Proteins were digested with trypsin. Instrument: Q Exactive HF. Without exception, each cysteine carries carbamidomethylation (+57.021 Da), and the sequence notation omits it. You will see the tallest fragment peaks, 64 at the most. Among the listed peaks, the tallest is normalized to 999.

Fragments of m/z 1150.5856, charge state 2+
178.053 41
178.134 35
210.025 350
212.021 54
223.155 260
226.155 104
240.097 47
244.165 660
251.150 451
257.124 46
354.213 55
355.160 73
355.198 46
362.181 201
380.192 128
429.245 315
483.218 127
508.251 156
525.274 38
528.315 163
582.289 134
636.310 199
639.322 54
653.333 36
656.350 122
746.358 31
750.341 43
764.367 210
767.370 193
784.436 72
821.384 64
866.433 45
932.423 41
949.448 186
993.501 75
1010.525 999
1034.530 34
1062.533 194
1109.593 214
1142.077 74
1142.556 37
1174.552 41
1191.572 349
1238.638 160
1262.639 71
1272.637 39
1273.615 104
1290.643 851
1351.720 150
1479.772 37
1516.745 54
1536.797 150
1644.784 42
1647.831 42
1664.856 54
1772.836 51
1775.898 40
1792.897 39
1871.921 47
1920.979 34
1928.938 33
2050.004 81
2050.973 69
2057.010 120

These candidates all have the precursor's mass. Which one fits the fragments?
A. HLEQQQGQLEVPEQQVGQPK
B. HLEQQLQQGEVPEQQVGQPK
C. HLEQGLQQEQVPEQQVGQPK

Result: A, HLEQQQGQLEVPEQQVGQPK. Matched b and y fragment ions: 28 for A, 24 for B and 20 for C.

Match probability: 99%
Peak labels: [(223.155, "a2"), (226.155, "y2-H2O"), (244.165, "y2"), (251.150, "b2"), (257.124, "internal-QQ"), (354.213, "y3-H2O"), (355.160, "internal-PEQ"), (355.198, "y3-NH3"), (362.181, "b3-H2O"), (380.192, "b3"), (429.245, "y4"), (483.218, "internal-PEQQ"), (508.251, "b4"), (528.315, "y5"), (582.289, "internal-PEQQV"), (636.310, "b5"), (746.358, "b6-H2O"), (764.367, "b6"), (784.436, "y7"), (821.384, "b7"), (932.423, "b8-NH3"), (949.448, "b8"), (993.501, "y9-NH3"), (1010.525, "y9"), (1034.530, "a9"), (1062.533, "b9"), (1109.593, "y10"), (1142.077, "parent-NH3++"), (1174.552, "b10-NH3"), (1191.572, "b10"), (1238.638, "y11"), (1262.639, "a11"), (1272.637, "b11-H2O"), (1273.615, "b11-NH3"), (1290.643, "b11"), (1351.720, "y12"), (1479.772, "y13"), (1516.745, "b13"), (1536.797, "y14"), (1644.784, "b14"), (1647.831, "y15-NH3"), (1664.856, "y15"), (1775.898, "y16-NH3"), (1871.921, "b16"), (1920.979, "y17"), (1928.938, "b17"), (2050.004, "y18"), (2057.010, "b18")]